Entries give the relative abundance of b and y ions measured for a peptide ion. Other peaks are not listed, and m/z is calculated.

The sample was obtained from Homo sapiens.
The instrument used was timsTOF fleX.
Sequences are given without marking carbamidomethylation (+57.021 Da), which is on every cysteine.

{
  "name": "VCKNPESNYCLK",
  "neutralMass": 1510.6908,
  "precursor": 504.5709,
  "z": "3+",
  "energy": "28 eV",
  "m_z": [260.106, 626.758, 697.334, 913.408, 929.415, 1010.461, 1092.478, 1124.504],
  "RelativeIntensity": [82, 81, 27, 26, 29, 100, 16, 60],
  "ann": ["b2", "b10(2+)", "y5", "y7", "b8", "y8", "b9", "y9"]
}

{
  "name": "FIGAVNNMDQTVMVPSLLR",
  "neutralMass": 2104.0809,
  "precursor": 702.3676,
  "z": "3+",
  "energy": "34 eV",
  "m_z": [815.481, 914.549, 962.440, 1015.597, 1090.499],
  "RelativeIntensity": [11, 45, 53, 100, 72],
  "ann": ["y7", "y8", "b9", "y9", "b10"]
}

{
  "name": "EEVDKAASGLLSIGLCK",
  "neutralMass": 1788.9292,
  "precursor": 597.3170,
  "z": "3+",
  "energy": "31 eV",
  "m_z": [601.283, 677.365, 743.357, 822.419, 887.411, 903.533, 960.555, 1000.495, 1113.579, 1118.624],
  "RelativeIntensity": [100, 38, 84, 16, 16, 16, 38, 68, 16, 43],
  "ann": ["b5", "y6", "b7", "b16(2+)", "b9", "y8", "y9", "b10", "b11", "y11"]
}

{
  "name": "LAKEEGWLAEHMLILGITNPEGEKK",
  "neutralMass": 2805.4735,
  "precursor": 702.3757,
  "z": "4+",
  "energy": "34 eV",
  "m_z": [698.340, 801.410, 811.424, 867.966, 896.477, 902.458, 927.493, 940.501, 953.019, 998.531, 1003.543, 1060.564, 1072.563, 1127.573, 1185.647],
  "RelativeIntensity": [16, 44, 66, 79, 60, 66, 32, 61, 100, 100, 81, 63, 82, 37, 55],
  "ann": ["b12(2+)", "y7", "b14(2+)", "b15(2+)", "b16(2+)", "y8", "b8", "y17(2+)", "b17(2+)", "b9", "b18(2+)", "b19(2+)", "y10", "b10", "y11"]
}

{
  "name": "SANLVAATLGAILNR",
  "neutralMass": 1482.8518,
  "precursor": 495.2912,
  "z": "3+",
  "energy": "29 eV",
  "m_z": [485.272, 728.394, 857.520, 898.499, 928.557, 999.595, 1098.663],
  "RelativeIntensity": [51, 29, 14, 33, 82, 100, 69],
  "ann": ["b5", "b8", "y8", "b10", "y9", "y10", "y11"]
}

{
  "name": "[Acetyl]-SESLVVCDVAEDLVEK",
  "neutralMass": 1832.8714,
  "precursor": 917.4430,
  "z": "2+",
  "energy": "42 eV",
  "m_z": [803.415, 902.483, 932.403, 1017.510, 1031.471, 1102.509, 1177.541, 1276.609],
  "RelativeIntensity": [27, 64, 10, 100, 17, 26, 43, 35],
  "ann": ["y7", "y8", "b8", "y9", "b9", "b10", "y10", "y11"]
}

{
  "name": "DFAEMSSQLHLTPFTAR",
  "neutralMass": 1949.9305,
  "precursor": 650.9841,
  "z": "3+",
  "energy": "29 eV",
  "m_z": [680.814, 809.406, 844.925, 942.516, 1055.600],
  "RelativeIntensity": [61, 65, 100, 16, 16],
  "ann": ["b12(2+)", "y14(2+)", "y15(2+)", "y8", "y9"]
}

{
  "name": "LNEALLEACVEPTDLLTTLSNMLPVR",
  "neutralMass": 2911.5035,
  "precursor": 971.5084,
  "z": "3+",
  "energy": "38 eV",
  "m_z": [816.440, 854.462, 900.482, 929.524, 1014.492, 1030.032, 1030.571, 1065.550, 1113.561, 1131.619, 1186.614, 1244.703, 1670.915],
  "RelativeIntensity": [17, 42, 40, 69, 34, 89, 100, 71, 77, 86, 34, 91, 72],
  "ann": ["y7", "b8", "y16(2+)", "y8", "b9", "y18(2+)", "y9", "y19(2+)", "b10", "y10", "y21(2+)", "y11", "y15"]
}